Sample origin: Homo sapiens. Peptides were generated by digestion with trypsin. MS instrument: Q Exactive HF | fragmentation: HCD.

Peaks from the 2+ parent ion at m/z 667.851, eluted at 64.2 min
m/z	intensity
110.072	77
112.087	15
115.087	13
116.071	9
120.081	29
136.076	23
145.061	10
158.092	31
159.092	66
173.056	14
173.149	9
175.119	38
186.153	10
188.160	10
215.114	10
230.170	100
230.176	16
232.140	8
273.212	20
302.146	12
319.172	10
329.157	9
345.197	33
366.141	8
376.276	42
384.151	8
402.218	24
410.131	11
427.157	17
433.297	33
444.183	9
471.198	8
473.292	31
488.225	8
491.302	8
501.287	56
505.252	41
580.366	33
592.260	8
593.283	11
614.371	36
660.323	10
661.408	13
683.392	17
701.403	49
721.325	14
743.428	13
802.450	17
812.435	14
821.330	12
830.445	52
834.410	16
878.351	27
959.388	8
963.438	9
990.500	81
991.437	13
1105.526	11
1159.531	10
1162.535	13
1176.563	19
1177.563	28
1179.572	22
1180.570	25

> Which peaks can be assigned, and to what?
175.119	y1
232.140	y2
319.172	y3
505.252	y4
721.325	y6
834.410	y7
990.500	y9
345.197	b1
402.218	b2
501.287	b3
614.371	b4
701.403	b5
830.445	b6
158.092	y1-17
215.114	y2-17
302.146	y3-17
488.225	y4-17
683.392	b5-18
812.435	b6-18
473.292	a3
802.450	a6
145.061	int. SG
112.087	Imm-R-17
159.092	Imm-W
230.170	cleaved tag

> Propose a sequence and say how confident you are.
(+229.16)-DGVLSEWSGR (very strong)